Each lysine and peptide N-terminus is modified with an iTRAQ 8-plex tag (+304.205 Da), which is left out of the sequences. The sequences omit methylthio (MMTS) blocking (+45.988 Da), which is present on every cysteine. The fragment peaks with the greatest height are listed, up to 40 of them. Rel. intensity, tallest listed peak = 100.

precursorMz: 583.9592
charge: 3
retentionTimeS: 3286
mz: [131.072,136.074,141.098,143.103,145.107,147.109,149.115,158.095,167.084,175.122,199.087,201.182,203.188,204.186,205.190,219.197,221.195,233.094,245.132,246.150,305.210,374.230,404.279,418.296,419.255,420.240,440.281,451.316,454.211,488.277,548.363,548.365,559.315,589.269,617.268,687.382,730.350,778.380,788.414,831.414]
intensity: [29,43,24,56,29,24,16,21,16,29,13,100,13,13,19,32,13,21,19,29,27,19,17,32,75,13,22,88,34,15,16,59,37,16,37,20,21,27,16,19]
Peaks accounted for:
y1 +R: 175.122
y2 +A: 246.150
y4 +LE: 488.277
y5 +A: 559.315
y6 +Q: 687.382
y7 +T: 788.414
b1 +C: 454.211
b2 +Y: 617.268
b3 +L: 730.350
b4 +T: 831.414
y1-NH3: 158.095
a2: 589.269
Y immonium: 136.074
intact tag: 305.210
Possible identities:
1. CYLTMTQALEAR | 0.99
PTMs: only the fixed ones
Monoisotopic mass: 1748.8566 Da
Error: -0.5 ppm
Explained intensity: 31%
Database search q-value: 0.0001
Protein: Cytoplasmic dynein 1 heavy chain 1 (DYNC1H1, Q14204)
Protein positions: 1888-1899
Organism: Homo sapiens
Measured neutral mass: 1748.856 Da
Residues the ladder does not order: L9-E10

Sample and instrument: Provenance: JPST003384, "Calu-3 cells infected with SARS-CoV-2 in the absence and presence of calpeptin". Sample origin: Homo sapiens. Experimental condition: strain: Calu-3; material: cells. The enzyme used for digestion was trypsin. The spectra were recorded on TripleTOF 5600.